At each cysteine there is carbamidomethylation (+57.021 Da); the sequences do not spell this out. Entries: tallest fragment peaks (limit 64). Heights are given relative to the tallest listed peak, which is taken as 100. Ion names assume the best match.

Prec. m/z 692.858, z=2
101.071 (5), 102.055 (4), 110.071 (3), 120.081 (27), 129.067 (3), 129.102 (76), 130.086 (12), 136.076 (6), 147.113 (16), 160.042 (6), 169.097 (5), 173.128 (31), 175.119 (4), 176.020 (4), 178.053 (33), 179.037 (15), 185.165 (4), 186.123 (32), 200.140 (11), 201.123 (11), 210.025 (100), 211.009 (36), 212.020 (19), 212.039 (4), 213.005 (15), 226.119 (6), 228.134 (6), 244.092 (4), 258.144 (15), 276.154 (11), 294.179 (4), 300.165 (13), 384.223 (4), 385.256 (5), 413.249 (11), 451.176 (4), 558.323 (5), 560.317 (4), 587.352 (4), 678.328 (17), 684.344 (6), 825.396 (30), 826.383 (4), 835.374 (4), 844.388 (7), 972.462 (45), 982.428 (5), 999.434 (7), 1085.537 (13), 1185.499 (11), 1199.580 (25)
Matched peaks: {"y1": 147.113, "y2": 276.154, "y6": 678.328, "y7": 825.396, "y8": 972.462, "y9": 1085.537, "y10": 1199.580, "b2": 186.123, "b3": 300.165, "b4": 413.249, "b5": 560.317, "y1-H2O": 129.102, "y1-NH3": 130.086, "y2-H2O": 258.144, "b2-NH3": 169.097, "a4": 385.256, "parent-NH3(2+)": 684.344, "imm(E)": 102.055, "imm(F)": 120.081}
Putative peptide: GKNLFFSTDVEK, probability 99%
Bond coverage: 7 of 11 | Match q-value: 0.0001 | Order taken from the database: G1-K2, S7-V10

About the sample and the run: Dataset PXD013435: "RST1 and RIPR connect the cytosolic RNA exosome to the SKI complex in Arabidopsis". The sample material stems from Arabidopsis thaliana. The digestion used trypsin. Instrument = Q Exactive.